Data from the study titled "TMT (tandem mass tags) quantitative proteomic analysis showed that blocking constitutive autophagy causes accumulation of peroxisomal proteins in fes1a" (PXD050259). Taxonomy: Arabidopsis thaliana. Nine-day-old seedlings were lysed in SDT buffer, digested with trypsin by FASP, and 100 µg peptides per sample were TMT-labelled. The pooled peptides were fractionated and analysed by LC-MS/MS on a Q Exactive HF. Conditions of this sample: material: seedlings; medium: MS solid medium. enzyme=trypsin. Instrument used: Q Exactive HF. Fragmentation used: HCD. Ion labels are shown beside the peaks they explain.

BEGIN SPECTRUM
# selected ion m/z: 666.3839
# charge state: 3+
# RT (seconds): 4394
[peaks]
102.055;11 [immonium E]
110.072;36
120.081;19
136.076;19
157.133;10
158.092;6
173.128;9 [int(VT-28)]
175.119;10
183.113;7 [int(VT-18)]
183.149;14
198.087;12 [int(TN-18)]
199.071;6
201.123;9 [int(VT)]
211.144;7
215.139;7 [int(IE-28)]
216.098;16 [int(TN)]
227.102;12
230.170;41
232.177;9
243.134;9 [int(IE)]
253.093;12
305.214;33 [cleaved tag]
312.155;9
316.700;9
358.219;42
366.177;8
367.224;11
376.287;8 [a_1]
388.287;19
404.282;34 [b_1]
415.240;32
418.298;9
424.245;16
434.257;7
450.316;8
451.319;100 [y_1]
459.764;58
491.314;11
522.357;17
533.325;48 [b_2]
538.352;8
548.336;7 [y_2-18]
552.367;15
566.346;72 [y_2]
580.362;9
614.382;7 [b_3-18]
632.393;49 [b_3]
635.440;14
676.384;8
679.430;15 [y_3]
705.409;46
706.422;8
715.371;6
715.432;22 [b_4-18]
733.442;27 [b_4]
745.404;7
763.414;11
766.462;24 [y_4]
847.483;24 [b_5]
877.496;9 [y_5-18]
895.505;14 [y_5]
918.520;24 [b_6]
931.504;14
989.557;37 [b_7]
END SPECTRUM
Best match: (tmtpro)-VEVTNAAIESLDK(tmtpro)
Match confidence: confident, 99%
Modifications: a TMTpro tag on the N-terminus and a TMTpro tag on K13
Elemental formula: C75[13C]14H151N17[15N]4O29
Monoisotopic mass: 1996.1338 Da
Intensity explained: 51%
Bonds covered: 12 of 12
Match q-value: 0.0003
Residues whose order the peaks leave open: none